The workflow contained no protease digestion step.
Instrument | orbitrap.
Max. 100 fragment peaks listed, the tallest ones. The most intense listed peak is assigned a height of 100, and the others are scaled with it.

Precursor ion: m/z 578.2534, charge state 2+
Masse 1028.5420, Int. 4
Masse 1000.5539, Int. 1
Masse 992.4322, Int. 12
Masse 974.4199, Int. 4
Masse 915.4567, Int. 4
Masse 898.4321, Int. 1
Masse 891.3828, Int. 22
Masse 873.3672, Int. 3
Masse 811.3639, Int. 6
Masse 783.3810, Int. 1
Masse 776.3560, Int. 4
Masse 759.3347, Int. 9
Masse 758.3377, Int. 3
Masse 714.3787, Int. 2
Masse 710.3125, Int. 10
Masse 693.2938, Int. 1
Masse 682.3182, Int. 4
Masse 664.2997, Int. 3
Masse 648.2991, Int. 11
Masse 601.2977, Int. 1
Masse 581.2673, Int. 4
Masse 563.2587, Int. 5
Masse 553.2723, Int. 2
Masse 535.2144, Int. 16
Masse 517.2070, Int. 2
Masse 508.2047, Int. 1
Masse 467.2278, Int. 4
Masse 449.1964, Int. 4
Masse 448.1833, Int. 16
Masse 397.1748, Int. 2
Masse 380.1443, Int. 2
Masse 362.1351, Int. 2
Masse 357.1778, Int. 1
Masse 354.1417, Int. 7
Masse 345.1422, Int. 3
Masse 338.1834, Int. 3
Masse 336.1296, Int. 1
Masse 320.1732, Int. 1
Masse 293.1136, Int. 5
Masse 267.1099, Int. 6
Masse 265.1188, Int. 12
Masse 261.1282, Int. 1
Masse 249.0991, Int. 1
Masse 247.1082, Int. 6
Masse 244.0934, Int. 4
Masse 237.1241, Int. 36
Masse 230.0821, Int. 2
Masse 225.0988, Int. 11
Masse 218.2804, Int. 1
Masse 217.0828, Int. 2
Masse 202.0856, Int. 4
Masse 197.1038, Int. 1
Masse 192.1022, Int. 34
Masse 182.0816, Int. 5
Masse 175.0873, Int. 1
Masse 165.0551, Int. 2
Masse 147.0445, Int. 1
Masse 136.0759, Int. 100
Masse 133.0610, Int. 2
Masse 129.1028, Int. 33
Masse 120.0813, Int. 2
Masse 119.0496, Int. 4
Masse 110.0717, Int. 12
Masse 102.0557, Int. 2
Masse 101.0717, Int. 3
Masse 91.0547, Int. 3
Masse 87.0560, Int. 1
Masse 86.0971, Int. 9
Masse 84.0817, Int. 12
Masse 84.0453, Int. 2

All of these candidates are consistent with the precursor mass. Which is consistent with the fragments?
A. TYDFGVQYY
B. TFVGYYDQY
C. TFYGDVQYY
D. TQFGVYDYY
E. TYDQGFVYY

Which one? E, TYDQGFVYY.

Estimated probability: 0.99
Annotated peaks:
* 182.0816 = y1
* 345.1422 = y2
* 648.2991 = y5
* 776.3560 = y6
* 891.3828 = y7
* 265.1188 = b2
* 380.1443 = b3
* 508.2047 = b4
* 811.3639 = b7
* 974.4199 = b8
* 759.3347 = y6-NH3
* 873.3672 = y7-H2O
* 247.1082 = b2-H2O
* 362.1351 = b3-H2O
* 237.1241 = a2
* 244.0934 = DQ internal
* 448.1833 = DQGF internal
* 467.2278 = GFVY internal
* 84.0453 = Q-NH3 immonium
* 101.0717 = Q immonium
* 120.0813 = F immonium
* 136.0759 = Y immonium